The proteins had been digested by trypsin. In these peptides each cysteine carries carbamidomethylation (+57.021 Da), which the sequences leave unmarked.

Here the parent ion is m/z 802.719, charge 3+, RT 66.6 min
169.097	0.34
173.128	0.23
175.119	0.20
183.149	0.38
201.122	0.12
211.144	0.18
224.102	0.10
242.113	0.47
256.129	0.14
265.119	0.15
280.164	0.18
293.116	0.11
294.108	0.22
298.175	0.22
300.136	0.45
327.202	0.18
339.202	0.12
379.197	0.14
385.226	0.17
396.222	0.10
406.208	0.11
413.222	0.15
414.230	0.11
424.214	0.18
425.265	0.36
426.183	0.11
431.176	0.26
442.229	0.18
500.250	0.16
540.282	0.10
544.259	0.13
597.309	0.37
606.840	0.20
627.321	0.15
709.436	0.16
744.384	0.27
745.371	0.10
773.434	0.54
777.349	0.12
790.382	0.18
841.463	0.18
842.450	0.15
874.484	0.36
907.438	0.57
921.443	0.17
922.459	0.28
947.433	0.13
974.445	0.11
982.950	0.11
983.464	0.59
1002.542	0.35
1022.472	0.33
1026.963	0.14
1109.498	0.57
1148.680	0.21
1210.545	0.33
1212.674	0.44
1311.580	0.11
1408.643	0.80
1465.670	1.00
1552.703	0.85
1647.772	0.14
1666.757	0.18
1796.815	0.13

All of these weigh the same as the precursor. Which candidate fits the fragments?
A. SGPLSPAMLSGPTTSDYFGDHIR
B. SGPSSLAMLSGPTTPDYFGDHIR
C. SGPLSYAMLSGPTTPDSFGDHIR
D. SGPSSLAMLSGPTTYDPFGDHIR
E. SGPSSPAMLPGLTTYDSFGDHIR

A, which is SGPLSPAMLSGPTTSDYFGDHIR.

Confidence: 99%
Labelled peaks:
169.097: int PA
173.128: int LS-CO
175.119: y1+
183.149: int PL-CO
201.122: int LS
211.144: int PL
224.102: b3-H2O+
242.113: b3+
256.129: int SPA
280.164: int PLS-H2O
298.175: int PLS
300.136: int PAM
413.222: int PAML
414.230: a5+
424.214: b5-H2O+
425.265: y3+
442.229: b5+
500.250: int PAMLS
540.282: y4+
597.309: y5+
744.384: y6+
907.438: y7+
974.445: y18-NH3++
982.950: y18++
1022.472: y8+
1109.498: y9+
1210.545: y10+
1311.580: y11+
1408.643: y12+
1465.670: y13+
1552.703: y14+
1647.772: y15-H2O+
1796.815: y16+
Likely interfering peptide: EYTPLQTPQLM(+15.99)LR/2 at m/z 803.42, with y6+ 773.434, y7+ 874.484, y8+ 1002.542, y10+ 1212.674